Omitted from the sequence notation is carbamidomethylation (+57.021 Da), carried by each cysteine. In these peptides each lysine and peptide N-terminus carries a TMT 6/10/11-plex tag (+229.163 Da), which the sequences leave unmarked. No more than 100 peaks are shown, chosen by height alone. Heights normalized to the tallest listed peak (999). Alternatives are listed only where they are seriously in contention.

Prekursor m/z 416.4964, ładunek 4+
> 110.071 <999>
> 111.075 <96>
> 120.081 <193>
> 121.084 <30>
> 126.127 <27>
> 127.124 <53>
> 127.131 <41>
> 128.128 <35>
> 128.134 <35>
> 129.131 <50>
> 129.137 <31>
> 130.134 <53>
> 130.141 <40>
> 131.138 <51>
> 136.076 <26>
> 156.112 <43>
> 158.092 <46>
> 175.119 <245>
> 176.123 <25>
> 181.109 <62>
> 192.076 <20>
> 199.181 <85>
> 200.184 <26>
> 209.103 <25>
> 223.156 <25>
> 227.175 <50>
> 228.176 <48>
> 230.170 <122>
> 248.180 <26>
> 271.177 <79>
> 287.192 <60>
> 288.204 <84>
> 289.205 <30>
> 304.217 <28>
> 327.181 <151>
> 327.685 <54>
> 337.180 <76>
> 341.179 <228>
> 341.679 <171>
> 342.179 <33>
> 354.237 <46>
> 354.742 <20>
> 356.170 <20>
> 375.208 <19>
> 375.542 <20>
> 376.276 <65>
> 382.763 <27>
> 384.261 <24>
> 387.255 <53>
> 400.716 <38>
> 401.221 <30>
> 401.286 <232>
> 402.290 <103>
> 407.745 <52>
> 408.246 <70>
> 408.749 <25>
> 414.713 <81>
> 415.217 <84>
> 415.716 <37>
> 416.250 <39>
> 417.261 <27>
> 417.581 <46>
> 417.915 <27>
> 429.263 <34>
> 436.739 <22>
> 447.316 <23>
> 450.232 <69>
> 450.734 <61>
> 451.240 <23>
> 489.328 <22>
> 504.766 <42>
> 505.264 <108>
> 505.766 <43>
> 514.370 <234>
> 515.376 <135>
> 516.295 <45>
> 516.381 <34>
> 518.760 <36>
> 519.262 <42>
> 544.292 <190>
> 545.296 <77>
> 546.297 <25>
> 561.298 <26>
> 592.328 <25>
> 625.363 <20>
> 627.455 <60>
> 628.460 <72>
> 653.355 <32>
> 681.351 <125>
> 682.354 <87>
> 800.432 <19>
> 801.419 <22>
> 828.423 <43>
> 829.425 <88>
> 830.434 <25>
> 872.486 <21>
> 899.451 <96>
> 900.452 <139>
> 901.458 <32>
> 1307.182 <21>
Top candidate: GQEHFAHLLILR
Match probability: 99%
Precursor mass error: -0.2 ppm | Intensity explained: 74% | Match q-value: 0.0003 | Protein match: Alpha-1-acid glycoprotein 1 (ORM1, P02763) | Location: 112-123 | Organism: Homo sapiens | Precursor neutral mass: 1661.956 Da
Fragment ions: y1 175.119, y2 288.204, y3 401.286, y4 514.370, y5 627.455, y6++ 382.763, b1 287.192, b3 544.292, b4 681.351, b4++ 341.179, b5 828.423, b5++ 414.713, b6 899.451, b6++ 450.232, b7++ 518.760, y1-NH3 158.092, y2-NH3 271.177, y3-NH3 384.261, a2 387.255, a3 516.295, a4 653.355, AH-CO internal 181.109, LL-CO internal 199.181, AH internal 209.103, LL internal 227.175, HFA internal 356.170, immonium H 110.071, immonium F 120.081, tag ion 230.170, reporter ion 126.127, reporter ion 127.124, reporter ion 127.131, reporter ion 128.128, reporter ion 128.134, reporter ion 129.131, reporter ion 129.137, reporter ion 130.134, reporter ion 130.141, reporter ion 131.138, immonium H iso1 111.075, immonium F iso1 121.084, y1 iso1 176.123, LL-CO internal iso1 200.184, y2 iso1 289.205, b4++ iso1 341.679, b4++ iso2 342.179, y3 iso1 402.290, b5++ iso1 415.217, b5++ iso2 415.716, b6++ iso1 450.734, y4 iso1 515.376, y4 iso2 516.381, b7++ iso1 519.262, b3 iso1 545.296, b3 iso2 546.297, b4 iso1 682.354

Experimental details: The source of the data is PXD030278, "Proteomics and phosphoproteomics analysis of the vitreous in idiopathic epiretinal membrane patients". Sample origin: Homo sapiens. Sample conditions: material: vitreous humor. For digestion, trypsin was used. Instrument: Orbitrap Exploris 480, HCD.